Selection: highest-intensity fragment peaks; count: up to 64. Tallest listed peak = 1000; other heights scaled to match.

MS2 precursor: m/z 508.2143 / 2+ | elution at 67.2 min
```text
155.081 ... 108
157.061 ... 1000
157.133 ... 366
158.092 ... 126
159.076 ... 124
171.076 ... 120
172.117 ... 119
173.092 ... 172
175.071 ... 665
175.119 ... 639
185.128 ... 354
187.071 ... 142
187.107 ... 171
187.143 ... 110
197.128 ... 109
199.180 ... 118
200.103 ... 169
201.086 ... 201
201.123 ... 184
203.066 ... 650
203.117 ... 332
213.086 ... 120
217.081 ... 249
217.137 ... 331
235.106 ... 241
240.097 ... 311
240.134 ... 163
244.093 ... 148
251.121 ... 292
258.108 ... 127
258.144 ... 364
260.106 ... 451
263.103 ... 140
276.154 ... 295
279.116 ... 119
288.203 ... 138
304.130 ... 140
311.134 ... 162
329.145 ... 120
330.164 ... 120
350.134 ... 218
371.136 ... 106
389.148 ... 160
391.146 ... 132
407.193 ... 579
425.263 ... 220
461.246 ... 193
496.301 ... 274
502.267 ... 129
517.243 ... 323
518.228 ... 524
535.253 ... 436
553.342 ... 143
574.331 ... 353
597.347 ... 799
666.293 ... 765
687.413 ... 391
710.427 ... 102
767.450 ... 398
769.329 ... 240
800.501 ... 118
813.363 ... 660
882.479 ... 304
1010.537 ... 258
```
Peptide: SDFMQMEK
Est. probability: 0.99
PTMs: none | Molecular formula: C42H66N10O15S2 | Matched intensity: 33% | Protein's organism: Ruegeria pomeroyi
Labelled peaks: 666.29 is y5 | 175.07 is a2 | 813.36 is y6 | 203.07 is b2 | 407.19 is y3 | 518.23 is y4-NH3 | 535.25 is y4 | 258.14 is y2-H2O | 517.24 is y4-H2O | 276.15 is y2 | 350.13 is b3 | 389.15 is internal QME | 391.15 is internal MQM | 371.14 is internal QME-H2O
Another precursor seems to contribute: IAEQAGADGITAHLR (3+, m/z 508.27): 175.12 is y1 | 185.13 is b2 | 288.20 is y2 | 425.26 is y3 | 496.30 is y4 | 597.35 is y5 | 710.43 is y6 | 767.45 is y7 | 882.48 is y8 | 1010.54 is y10

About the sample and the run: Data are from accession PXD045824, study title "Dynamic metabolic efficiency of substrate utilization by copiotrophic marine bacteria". The study's record names Alteromonas macleodii and Ruegeria pomeroyi DSS-3. Recorded for this sample: strain: DSS-3; material: cells; medium: acetate. Proteins were digested with trypsin. Data acquired on Orbitrap Fusion.